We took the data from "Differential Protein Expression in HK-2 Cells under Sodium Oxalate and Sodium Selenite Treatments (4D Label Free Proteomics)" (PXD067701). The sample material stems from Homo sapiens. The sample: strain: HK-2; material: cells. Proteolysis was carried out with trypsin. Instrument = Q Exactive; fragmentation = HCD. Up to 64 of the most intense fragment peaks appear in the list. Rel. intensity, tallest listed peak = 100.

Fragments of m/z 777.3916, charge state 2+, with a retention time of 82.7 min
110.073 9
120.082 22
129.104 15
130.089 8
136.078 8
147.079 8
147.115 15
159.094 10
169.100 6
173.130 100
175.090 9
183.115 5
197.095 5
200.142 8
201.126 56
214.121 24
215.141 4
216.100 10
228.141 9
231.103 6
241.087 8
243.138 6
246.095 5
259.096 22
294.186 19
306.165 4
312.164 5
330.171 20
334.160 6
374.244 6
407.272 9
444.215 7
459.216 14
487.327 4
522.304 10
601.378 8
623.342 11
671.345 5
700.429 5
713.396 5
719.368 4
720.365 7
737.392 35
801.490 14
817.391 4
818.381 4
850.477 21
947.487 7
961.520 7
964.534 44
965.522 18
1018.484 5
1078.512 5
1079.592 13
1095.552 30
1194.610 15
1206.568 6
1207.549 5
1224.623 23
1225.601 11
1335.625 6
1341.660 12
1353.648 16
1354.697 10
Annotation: 147.12 -> y1 +K, 294.19 -> y2 +F, 407.27 -> y3 +I, 522.30 -> y4 +D, 623.34 -> y5 +T, 737.39 -> y6 +N, 850.48 -> y7 +I, 964.53 -> y8 +N, 1095.55 -> y9 +M, 1224.62 -> y10 +E, 1353.65 -> y11 +E, 201.13 -> b2 +SL, 330.17 -> b3 +E, 459.22 -> b4 +E, 817.39 -> b7 +MNI, 129.10 -> y1-18, 130.09 -> y1-17, 720.37 -> y6-17, 947.49 -> y8-17, 1335.63 -> y11-18, 183.12 -> b2-18, 312.16 -> b3-18, 173.13 -> a2, 215.14 -> internal-LE-28, 216.10 -> internal-NT, 231.10 -> internal-EE-28, 241.09 -> internal-EE-18, 243.14 -> internal-LE, 246.10 -> internal-MN, 259.10 -> internal-EE, 444.22 -> internal-INTD, 120.08 -> F immonium
Possible sequences:
* SLEEMNINTDIFK - firm, 99%
Elemental formula: C67H108N16O24S; Precursor mass error: +15.7 ppm; Intensity explained: 68%; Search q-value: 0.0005; From protein: Isoform 4 of Inhibitor of nuclear factor kappa-B kinase-interacting protein (IKBIP, Q70UQ0-4)
Probably co-isolated: VNFDDYTVNLGGLK [z=2] - 214.12 -> b2, 374.24 -> y4, 487.33 -> y5, 601.38 -> y6, 801.49 -> y8, 1079.59 -> y10, 1194.61 -> y11